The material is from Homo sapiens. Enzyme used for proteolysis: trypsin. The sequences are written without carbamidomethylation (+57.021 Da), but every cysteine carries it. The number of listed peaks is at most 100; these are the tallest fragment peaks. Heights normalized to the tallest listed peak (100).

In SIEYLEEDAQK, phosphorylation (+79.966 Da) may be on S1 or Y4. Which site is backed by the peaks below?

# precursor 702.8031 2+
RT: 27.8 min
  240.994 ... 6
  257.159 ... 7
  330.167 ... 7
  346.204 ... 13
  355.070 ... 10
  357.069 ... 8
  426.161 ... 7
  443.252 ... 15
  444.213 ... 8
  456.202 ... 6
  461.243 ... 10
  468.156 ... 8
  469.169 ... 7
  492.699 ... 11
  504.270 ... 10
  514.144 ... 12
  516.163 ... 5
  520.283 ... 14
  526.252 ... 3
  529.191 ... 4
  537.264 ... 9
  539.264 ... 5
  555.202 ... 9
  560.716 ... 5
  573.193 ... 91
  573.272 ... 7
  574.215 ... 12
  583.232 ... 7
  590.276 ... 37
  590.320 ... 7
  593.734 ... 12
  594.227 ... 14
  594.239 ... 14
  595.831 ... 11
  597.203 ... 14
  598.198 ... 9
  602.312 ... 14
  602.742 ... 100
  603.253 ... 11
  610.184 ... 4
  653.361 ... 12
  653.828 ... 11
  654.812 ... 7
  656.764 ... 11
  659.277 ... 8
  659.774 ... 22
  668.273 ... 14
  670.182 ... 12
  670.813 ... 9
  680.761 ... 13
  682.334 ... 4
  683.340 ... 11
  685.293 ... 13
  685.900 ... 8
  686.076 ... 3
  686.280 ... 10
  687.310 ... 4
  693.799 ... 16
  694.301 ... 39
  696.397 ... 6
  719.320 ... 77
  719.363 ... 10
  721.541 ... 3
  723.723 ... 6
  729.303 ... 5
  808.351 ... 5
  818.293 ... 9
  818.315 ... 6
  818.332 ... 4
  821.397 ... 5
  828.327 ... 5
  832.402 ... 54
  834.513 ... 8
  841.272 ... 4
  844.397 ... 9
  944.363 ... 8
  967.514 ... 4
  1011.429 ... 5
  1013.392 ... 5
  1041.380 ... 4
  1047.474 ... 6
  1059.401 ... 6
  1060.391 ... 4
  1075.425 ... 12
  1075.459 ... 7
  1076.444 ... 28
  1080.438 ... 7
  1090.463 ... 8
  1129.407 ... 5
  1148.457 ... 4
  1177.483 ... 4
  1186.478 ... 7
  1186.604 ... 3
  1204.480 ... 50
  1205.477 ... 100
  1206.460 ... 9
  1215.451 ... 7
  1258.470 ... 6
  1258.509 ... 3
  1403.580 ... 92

It is on Y4, making the peptide SIEY(ph)LEEDAQK. Ion evidence (y_9++ at 602.742, y_8 at 1075.425 and y_9 at 1204.480) fits Y4, not S1.

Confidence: confident, 99%
Ion assignments: {"y_2-H2O": 257.159, "b_3": 330.167, "y_3": 346.204, "y_4-NH3": 444.213, "y_4": 461.243, "b_4": 573.193, "y_5": 590.276, "y_9-H2O++": 593.734, "y_9-NH3++": 594.227, "y_9-H2O++ M+1": 594.239, "y_9++": 602.742, "y_10++": 659.277, "b_5-H2O": 668.273, "b_5": 686.280, "precursor-H2O++": 693.799, "precursor-NH3++": 694.301, "y_6": 719.320, "y_7": 832.402, "b_7": 944.363, "b_8-H2O": 1041.380, "b_8": 1059.401, "y_8": 1075.425, "y_9-H2O": 1186.478, "y_9": 1204.480, "b_10": 1258.470}